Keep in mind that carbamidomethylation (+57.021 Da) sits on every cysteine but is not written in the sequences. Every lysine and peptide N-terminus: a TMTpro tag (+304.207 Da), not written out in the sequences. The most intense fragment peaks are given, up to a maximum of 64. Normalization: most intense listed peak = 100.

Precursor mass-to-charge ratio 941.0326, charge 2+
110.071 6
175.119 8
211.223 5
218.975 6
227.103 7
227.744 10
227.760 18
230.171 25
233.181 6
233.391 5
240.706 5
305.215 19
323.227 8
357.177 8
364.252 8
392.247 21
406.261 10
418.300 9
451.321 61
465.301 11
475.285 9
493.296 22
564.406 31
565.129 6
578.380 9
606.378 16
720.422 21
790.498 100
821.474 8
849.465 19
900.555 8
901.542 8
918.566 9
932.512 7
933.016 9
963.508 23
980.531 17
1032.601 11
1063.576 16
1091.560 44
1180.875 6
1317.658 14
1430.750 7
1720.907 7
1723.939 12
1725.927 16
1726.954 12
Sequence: STLNENQPEIK (0.99)
Modified residues: only the fixed ones | Elemental formula: C69[13C]14H139N17[15N]4O27 | Error: +0.3 ppm | Cleavages seen: 9 of 10 | From protein: Membrane-associated guanylate kinase, WW and PDZ domain-containing protein 3 (MAGI3, Q5TCQ9) | Measured neutral mass: 1880.051 Da | Stretches of unproven order: P8-E9
Assignments: 790.498 y4 | 451.321 y1 | 1091.560 b7 | 564.406 y2 | 963.508 b6 | 493.296 b2 | 720.422 b4 | 392.247 b1 | 849.465 b5 | 305.215 tag ion | 1063.576 a7 | 606.378 b3 | 1317.658 b9 | 1032.601 y6 | 465.301 a2 | 933.016 prec-NH3++ 13C | 918.566 y5 | 578.380 a3 | 475.285 b2-H2O | 821.474 a5 | 901.542 y5-NH3 | 364.252 a1 | 900.555 y5-H2O | 357.177 int LNE | 227.103 int PE | 1430.750 b10 | 932.512 prec-NH3++

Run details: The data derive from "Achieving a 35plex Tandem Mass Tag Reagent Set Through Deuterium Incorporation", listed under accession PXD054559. The analysed material came from Homo sapiens. The sample: material: cells. Proteins were subjected to digestion with trypsin. Fragmented using HCD.